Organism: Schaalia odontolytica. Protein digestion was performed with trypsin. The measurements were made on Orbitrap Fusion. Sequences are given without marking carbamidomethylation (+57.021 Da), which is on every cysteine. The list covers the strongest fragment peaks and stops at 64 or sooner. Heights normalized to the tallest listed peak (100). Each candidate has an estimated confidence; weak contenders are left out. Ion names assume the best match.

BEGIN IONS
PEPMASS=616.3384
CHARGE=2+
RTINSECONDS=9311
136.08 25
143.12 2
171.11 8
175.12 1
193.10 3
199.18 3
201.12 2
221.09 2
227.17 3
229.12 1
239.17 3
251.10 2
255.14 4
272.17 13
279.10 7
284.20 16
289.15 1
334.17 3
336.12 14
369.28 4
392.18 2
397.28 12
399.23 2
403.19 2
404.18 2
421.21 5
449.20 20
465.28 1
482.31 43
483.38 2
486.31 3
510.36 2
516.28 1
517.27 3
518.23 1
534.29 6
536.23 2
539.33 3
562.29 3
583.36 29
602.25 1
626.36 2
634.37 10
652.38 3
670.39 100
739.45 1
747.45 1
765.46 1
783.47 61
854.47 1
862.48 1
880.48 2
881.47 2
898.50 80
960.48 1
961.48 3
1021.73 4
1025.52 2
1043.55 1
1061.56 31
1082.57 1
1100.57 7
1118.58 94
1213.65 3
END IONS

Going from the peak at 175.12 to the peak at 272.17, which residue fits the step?
The step is 97.05; proline (P) has residue mass 97.05 and matches it.

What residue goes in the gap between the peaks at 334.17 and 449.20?
The distance between the peaks is 115.03, which fits the residue mass of aspartate (D), 115.03.

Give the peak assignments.
y1 at 175.12; y2 at 272.17; y4 at 482.31; y5 at 583.36; y6 at 670.39; y7 at 783.47; y8 at 898.50; y9 at 1061.56; y10 at 1118.58; b2 at 171.11; b3 at 334.17; b4 at 449.20; b5 at 562.29; y2-NH3 at 255.14; y4-NH3 at 465.28; y6-H2O at 652.38; y7-H2O at 765.46; y8-H2O at 880.48; y8-NH3 at 881.47; y9-H2O at 1043.55; y10-H2O at 1100.57; a2 at 143.12; a4 at 421.21; a5 at 534.29; int. GY-CO at 193.10; int. LS at 201.12; int. GY at 221.09; int. DL at 229.12; int. YD-CO at 251.10; int. YD at 279.10; int. GYD at 336.12; int. YDL at 392.18; immonium Y at 136.08

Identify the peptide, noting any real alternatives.
IGYDLSTPIPR
Assignment confidence: 0.99